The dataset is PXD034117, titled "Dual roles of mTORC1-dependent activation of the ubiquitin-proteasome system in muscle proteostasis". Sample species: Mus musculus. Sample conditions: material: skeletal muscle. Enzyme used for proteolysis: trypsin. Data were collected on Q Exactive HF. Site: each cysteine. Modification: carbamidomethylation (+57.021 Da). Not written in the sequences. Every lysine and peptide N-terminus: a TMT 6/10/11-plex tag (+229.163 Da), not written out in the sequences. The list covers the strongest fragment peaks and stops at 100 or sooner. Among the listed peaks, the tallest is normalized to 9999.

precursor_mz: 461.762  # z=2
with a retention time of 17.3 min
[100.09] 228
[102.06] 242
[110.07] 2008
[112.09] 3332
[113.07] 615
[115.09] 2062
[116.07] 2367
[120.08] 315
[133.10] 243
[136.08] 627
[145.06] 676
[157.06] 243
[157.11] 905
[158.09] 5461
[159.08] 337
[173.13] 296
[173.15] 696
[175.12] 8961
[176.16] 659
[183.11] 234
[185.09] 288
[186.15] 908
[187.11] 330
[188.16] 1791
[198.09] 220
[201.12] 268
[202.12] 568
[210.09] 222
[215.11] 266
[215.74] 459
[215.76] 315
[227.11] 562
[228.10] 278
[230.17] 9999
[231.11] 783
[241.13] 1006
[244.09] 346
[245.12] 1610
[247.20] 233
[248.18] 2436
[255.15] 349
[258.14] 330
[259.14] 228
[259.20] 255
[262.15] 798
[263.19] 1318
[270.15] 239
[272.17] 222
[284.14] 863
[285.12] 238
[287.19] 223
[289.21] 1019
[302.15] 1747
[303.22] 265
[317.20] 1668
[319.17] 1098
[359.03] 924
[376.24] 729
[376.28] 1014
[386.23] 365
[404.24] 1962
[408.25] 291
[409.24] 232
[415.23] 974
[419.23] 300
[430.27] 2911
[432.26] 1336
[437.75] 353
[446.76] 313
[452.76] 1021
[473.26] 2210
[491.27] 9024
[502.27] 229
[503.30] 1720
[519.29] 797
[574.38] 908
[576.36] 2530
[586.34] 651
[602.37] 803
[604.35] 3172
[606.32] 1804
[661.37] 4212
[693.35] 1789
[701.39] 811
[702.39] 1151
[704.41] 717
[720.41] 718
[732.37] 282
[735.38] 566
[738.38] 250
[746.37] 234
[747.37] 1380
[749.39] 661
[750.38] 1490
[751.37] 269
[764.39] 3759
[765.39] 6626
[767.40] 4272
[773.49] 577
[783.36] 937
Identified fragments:
175.12: y1
262.15: y2
319.17: y3
432.26: y4
519.29: y5
606.32: y6
317.20: b1
404.24: b2
491.27: b3
604.35: b4
661.37: b5
157.11: y1-H2O
158.09: y1-NH3
245.12: y2-NH3
302.15: y3-NH3
415.23: y4-NH3
502.27: y5-NH3
386.23: b2-H2O
473.26: b3-H2O
586.34: b4-H2O
289.21: a1
376.24: a2
576.36: a4
452.76: precursor-H2O++
258.14: internal SLG
112.09: imm R-NH3
230.17: intact tag
Assignment: SSSLGSR
Match confidence: confident, 99%
Modifications: only the fixed ones
Formula: C34[13C]4H68N11[15N]O14
Bonds covered: 6 of 6
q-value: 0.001
Protein match: Serine/threonine-protein kinase MRCK beta (Cdc42bpb, Q7TT50)
Location: 851-857
Protein's organism: Mus musculus
Residues the ladder does not order: none